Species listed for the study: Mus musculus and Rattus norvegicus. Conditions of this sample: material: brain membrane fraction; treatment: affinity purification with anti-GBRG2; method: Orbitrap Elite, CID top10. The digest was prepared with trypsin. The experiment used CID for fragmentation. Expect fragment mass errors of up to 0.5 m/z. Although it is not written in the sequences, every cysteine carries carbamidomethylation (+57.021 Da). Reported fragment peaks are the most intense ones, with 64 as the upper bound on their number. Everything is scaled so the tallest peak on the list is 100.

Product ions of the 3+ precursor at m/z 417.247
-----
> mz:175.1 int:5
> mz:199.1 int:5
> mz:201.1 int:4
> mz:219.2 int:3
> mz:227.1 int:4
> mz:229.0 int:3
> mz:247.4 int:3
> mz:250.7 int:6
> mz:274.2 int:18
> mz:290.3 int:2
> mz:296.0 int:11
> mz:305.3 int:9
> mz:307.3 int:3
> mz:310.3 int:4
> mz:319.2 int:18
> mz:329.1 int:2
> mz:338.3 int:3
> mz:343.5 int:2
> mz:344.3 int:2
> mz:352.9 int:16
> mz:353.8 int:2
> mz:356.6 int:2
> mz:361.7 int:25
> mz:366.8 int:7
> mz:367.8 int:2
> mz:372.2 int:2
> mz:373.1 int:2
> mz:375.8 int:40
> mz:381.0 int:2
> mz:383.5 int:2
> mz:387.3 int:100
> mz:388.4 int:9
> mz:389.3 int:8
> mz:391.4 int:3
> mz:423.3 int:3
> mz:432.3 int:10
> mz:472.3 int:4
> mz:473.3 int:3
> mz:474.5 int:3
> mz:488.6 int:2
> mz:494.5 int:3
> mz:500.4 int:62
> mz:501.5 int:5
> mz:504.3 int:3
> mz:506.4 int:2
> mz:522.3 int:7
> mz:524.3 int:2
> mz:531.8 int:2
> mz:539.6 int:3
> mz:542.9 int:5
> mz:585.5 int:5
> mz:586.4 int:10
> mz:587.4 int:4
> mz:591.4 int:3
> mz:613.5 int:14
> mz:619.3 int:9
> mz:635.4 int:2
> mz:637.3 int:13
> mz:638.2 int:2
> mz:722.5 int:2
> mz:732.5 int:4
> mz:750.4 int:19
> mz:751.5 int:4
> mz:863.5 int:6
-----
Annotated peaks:
mz,ion
175.1,y1
274.2,y2
307.3,y5^2
319.2,b5^2
375.8,b6^2
387.3,y3
388.4,y3 isotope
432.3,b7^2
500.4,y4
501.5,y4 isotope
504.3,b4-18
522.3,b4
542.9,y9^2
613.5,y5
619.3,b5-18
637.3,b5
638.2,b5 isotope
750.4,b6
751.5,b6 isotope
863.5,b7
Possible identities:
1) (fo)-HKDIDILIVR (prob. 75%)
2) HK(fo)DIDILIVR (prob. 10%)
Too few site-determining ions to place the modification firmly.